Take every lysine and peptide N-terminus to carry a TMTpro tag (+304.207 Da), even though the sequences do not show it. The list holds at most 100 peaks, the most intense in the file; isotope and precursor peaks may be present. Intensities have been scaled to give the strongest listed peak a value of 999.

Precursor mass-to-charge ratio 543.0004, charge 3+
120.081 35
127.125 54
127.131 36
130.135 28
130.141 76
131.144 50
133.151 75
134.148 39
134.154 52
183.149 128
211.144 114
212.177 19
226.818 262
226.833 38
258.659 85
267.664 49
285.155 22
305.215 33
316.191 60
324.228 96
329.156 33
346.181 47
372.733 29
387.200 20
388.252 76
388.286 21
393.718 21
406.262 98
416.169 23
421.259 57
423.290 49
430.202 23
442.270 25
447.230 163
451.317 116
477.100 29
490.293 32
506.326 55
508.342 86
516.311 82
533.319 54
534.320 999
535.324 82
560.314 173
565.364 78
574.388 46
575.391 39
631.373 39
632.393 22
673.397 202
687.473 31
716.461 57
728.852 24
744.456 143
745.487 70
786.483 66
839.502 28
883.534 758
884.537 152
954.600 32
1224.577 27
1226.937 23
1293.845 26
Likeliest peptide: TQPLPILITGGGR (confidence 0.99)
Elemental formula: C67[13C]7H128N18[15N]2O20
Calculated monoisotopic mass: 1625.9789 Da
Precursor mass error: +0.3 ppm
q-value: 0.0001
Neutral mass: 1625.979 Da
Explained peaks: 127.125 is tag reporter, 127.131 is tag reporter, 130.135 is tag reporter, 130.141 is tag reporter, 131.144 is tag reporter, 133.151 is tag reporter, 134.148 is tag reporter, 134.154 is tag reporter, 183.149 is PL-CO internal, 211.144 is PL internal, 305.215 is tag ion, 324.228 is LPI internal, 329.156 is y4-NH3, 346.181 is y4, 406.262 is b1, 430.202 is y5-NH3, 442.270 is y9^2, 447.230 is y5, 506.326 is a2, 516.311 is b2-H2O, 534.320 is b2, 535.324 is b2 M+1, 560.314 is y6, 631.373 is b3, 673.397 is y7, 716.461 is a4, 744.456 is b4, 786.483 is y8, 883.534 is y9, 884.537 is y9 M+1, 954.600 is b6

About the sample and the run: Digestion enzyme: trypsin. For these measurements the instrument was Orbitrap Fusion Lumos.